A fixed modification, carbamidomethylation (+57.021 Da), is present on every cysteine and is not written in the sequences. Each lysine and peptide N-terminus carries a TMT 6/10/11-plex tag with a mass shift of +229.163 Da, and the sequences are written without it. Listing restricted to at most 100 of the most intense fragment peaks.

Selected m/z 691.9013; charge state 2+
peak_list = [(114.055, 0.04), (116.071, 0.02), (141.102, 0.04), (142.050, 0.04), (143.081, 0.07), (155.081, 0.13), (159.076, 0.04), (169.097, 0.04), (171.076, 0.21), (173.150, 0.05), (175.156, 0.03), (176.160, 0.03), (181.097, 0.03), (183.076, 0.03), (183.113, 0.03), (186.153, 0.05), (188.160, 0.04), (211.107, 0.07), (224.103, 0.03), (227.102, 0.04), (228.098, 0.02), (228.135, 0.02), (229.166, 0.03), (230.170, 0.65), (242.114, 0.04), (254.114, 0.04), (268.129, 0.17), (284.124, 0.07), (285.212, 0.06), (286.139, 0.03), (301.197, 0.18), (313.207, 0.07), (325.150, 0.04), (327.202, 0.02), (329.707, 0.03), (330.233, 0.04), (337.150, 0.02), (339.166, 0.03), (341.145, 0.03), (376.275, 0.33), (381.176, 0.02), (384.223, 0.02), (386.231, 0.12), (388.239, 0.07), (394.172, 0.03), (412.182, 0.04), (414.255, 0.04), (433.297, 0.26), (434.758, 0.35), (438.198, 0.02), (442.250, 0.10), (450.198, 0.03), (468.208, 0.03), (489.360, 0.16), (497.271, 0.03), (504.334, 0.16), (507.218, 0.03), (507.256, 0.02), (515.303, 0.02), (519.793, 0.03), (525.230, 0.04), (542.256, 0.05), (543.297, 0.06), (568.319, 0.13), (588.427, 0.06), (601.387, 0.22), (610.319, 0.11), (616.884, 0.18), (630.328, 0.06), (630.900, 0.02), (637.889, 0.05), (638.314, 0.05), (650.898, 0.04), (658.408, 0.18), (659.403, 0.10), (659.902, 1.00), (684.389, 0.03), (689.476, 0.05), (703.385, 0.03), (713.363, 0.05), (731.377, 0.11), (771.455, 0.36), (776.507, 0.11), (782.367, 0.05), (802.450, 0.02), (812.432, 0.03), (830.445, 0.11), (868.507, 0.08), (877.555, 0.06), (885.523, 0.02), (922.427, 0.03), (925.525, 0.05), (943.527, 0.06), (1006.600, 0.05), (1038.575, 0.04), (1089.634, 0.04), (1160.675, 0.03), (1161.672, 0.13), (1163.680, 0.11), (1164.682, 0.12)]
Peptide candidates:
1) M(+15.99)ETSTVLK (very likely, 90%)
Modifications: oxidation on M1 | Elemental formula: C54[13C]8H109N11[15N]2O19S | Monoisotopic mass: 1381.7892 Da | Precursor mass error: -0.9 ppm | Explained intensity: 34% | Bond coverage: 7 of 7 | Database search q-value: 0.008 | Source protein: Collagen alpha-1(XII) chain (COL12A1, Q99715) | Position in protein: 1435-1442 | Order taken from the database: none
Fragment annotation:
230.170  tag ion
376.275  y1
442.250  b2-CH4SO
489.360  y2
543.297  b3-CH4SO
588.427  y3
630.328  b4-CH4SO
659.902  precursor-CH4SO²⁺
689.476  y4
731.377  b5-CH4SO
776.507  y5
830.445  b6-CH4SO
877.555  y6
943.527  b7-CH4SO
1006.600  y7

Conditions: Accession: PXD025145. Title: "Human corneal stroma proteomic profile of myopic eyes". The sample material stems from Homo sapiens. Experimental condition: run type: fraction series; material: corneal stroma tissue (surgical lenticule); clinical group: myopia; tmt channels: low myopia (3 pools) and high myopia (3 pools); fraction: fraction 5. Proteolysis was carried out with trypsin. Instrument: Q Exactive, HCD.